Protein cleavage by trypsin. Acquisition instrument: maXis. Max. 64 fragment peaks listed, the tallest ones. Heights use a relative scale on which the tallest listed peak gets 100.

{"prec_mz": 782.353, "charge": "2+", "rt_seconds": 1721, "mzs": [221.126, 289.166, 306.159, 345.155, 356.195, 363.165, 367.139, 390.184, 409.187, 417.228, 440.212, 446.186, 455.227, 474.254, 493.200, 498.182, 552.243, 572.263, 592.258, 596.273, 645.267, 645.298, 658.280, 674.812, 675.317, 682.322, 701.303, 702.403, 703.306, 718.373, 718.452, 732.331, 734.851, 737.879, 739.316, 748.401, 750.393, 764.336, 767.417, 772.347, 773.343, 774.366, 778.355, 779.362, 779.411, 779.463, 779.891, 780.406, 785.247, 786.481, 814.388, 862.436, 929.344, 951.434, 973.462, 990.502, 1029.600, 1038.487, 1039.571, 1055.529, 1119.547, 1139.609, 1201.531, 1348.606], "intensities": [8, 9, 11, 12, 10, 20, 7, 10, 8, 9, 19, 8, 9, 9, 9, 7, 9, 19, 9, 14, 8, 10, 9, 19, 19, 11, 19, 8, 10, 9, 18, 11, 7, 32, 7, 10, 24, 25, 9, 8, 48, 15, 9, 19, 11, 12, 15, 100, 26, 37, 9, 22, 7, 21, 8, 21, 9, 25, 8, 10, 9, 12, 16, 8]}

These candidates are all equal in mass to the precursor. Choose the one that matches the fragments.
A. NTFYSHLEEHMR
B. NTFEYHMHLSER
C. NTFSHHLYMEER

Chosen: A (NTFYSHLEEHMR).

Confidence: 0.99
Peak annotations: 306.159 y2, 345.155 b3-H2O, 363.165 b3, 552.243 b9-H2O++, 572.263 y4, 592.258 y9-H2O++, 674.812 y10++, 675.317 y10++ M+1, 701.303 y5, 773.343 precursor-H2O++, 814.388 y6, 951.434 y7, 1038.487 y8, 1201.531 y9, 1348.606 y10